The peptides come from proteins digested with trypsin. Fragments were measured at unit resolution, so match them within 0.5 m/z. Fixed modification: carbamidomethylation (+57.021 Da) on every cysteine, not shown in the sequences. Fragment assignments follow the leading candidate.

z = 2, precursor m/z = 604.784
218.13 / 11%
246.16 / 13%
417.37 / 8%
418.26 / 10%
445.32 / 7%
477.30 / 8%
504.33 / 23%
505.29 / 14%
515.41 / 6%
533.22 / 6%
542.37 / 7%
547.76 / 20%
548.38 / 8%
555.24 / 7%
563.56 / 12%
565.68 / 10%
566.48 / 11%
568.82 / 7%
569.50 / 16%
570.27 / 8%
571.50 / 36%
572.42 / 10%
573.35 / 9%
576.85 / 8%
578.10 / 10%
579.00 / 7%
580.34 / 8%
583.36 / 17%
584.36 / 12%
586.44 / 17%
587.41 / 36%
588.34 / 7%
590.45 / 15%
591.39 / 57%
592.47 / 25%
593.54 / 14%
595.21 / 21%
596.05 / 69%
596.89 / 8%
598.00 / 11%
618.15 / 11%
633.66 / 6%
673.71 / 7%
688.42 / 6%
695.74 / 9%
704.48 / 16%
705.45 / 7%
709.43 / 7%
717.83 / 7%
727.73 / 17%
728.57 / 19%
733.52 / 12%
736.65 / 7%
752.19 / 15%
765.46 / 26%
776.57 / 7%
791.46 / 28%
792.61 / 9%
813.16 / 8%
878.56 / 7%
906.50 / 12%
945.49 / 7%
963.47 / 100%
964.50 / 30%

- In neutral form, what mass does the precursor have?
  1207.553 Da, obtained as 2 × (m/z − 1.00728).

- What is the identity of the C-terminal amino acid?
  Residue: arginine (R).

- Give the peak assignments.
  y9: 963.47
precursor-H2O++: 596.05
y5: 591.39
y9 iso1: 964.50
y7: 791.46
y5 iso1: 592.47
y4: 504.33
y6: 704.48
b2: 246.16
y8: 906.50
a2: 218.13
b4: 418.26
y7 iso1: 792.61
a5: 477.30
y3: 417.37
y9-H2O: 945.49
b7-NH3: 688.42

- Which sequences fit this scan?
  NMGDSLSSELR - 99%

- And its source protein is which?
  Cullin-associated NEDD8-dissociated protein 1 (CGI_10008933, K1PK85), residues 592 to 602 (shared; other genes: 1).

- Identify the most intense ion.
  The ion observed at m/z 963.47 is y9. It represents the last 9 residues (GDSLSSELR), charge 1+.

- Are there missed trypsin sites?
  No, none.

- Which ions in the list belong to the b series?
  b2 and b4.